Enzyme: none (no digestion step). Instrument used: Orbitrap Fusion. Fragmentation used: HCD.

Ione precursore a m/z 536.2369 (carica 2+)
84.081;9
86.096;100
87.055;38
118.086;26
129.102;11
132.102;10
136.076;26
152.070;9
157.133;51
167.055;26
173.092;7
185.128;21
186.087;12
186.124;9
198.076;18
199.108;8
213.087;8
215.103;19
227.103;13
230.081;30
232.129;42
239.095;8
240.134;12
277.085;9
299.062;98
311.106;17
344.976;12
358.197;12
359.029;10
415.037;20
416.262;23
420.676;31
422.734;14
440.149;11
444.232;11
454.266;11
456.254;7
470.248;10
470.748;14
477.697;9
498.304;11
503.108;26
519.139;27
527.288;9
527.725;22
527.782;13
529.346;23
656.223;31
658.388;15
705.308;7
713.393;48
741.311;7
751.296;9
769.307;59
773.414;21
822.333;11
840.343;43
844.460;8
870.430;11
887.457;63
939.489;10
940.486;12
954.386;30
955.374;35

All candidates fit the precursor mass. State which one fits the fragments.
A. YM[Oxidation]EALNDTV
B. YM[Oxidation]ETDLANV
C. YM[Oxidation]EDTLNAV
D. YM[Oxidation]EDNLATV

Choice B (YM[Oxidation]ETDLANV). The b and y ions that match come to 4 for A, 8 for B, 6 for C and 4 for D.

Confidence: 99%
Peak assignments: 86.096 (immonium L/I), 769.307 (b6+), 840.343 (b7+), 232.129 (y2+), 87.055 (immonium N), 656.223 (b5+), 954.386 (b8+), 118.086 (y1+), 136.076 (immonium Y), 527.725 (precursor-NH3++), 215.103 (y2-NH3+), 311.106 (b2+), 822.333 (b7-H2O+), 440.149 (b3+), 751.296 (b6-H2O+), 741.311 (a6+), 705.308 (b6-CH4SO+)
Probable second peptide in the scan: ALNDEIRQL/2 at m/z 536.29, with 132.102 (y1+), 185.128 (b2+), 416.262 (y3+), 529.346 (y4+), 658.388 (y5+), 773.414 (y6+), 887.457 (y7+), 940.486 (b8+)